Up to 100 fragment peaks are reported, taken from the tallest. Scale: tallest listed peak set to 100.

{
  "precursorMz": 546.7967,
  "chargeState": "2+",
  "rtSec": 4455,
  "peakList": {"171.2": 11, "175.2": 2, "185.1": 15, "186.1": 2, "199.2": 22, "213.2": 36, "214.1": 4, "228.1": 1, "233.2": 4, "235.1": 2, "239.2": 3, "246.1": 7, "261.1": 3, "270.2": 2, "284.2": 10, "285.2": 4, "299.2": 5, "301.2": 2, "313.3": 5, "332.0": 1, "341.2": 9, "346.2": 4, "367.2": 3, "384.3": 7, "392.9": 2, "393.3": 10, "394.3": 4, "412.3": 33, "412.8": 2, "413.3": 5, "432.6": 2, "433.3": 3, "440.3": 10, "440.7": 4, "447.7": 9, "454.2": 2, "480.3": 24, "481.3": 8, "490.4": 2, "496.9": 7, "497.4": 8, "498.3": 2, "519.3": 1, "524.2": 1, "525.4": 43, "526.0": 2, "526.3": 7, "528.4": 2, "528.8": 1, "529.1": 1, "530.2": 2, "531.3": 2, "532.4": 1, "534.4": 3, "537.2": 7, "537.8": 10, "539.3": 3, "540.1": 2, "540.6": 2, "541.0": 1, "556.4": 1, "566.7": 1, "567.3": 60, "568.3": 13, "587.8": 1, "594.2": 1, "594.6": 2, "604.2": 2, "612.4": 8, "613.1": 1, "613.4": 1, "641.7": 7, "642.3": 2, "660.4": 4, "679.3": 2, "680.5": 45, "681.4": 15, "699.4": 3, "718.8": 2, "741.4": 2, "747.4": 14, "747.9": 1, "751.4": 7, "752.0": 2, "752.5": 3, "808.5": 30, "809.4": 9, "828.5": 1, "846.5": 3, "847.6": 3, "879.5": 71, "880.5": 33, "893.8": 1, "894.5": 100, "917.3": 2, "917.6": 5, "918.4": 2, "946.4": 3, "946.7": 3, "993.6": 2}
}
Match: VVFSDADLVK [98%]
Modifications: none
Molecular formula: C50H81N11O16
Monoisotopic mass: 1091.5863 Da
Share of listed intensity explained: 25%
Bond coverage: 6 of 9
Order taken from the database: D5-L8
Marked peaks:
a2: 171.2
b2: 199.2
y2: 246.1
y3-H2O: 341.2
b3: 346.2
b4: 433.3
y8++: 447.7
y9++: 497.4
precursor-H2O++: 537.8
y6-H2O: 642.3
y6: 660.4
y7: 747.4
b8: 847.6
y8: 894.5
b9: 946.4
y9: 993.6

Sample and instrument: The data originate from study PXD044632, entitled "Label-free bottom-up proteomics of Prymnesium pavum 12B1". The analysed material came from Prymnesium parvum. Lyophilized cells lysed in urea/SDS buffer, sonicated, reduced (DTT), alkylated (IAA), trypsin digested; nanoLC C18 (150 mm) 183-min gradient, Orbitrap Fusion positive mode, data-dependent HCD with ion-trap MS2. The sample was digested using trypsin. For these measurements the instrument was Orbitrap Fusion and fragmentation was done by CID. MS2 resolution: low (0.5 m/z tolerance).